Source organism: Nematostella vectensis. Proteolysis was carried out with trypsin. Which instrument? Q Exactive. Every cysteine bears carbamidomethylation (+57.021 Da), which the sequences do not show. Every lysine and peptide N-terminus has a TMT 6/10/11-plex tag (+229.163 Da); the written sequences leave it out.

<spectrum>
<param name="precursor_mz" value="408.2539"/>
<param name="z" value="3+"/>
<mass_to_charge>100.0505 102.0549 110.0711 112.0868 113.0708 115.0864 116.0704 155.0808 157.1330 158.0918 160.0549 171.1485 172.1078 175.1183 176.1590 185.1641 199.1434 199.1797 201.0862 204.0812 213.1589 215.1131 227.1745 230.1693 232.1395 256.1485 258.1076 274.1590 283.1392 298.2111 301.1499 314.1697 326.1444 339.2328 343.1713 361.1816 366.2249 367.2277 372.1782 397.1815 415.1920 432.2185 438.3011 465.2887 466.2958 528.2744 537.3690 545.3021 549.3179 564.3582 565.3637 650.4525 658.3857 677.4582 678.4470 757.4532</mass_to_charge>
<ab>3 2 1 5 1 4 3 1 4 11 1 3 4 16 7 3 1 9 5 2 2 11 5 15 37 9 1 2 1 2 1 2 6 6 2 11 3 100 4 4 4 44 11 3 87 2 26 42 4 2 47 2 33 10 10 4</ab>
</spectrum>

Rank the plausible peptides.
HVVLLAEGR (0.99)

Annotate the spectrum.
175.1183: y1 | 232.1395: y2 | 361.1816: y3 | 432.2185: y4 | 545.3021: y5 | 658.3857: y6 | 757.4532: y7 | 367.2277: b1 | 466.2958: b2 | 565.3637: b3 | 678.4470: b4 | 158.0918: y1-NH3 | 215.1131: y2-NH3 | 343.1713: y3-H2O | 415.1920: y4-NH3 | 528.2744: y5-NH3 | 339.2328: a1 | 438.3011: a2 | 537.3690: a3 | 650.4525: a4 | 171.1485: int(VV-CO) | 185.1641: int(VL-CO) | 199.1434: int(VV) | 199.1797: int(LL-CO) | 201.0862: int(AE) | 213.1589: int(VL) | 227.1745: int(LL) | 258.1076: int(AEG) | 298.2111: int(LLA) | 314.1697: int(LAE) | 102.0549: imm E | 110.0711: imm H | 112.0868: imm R-NH3 | 230.1693: cleaved tag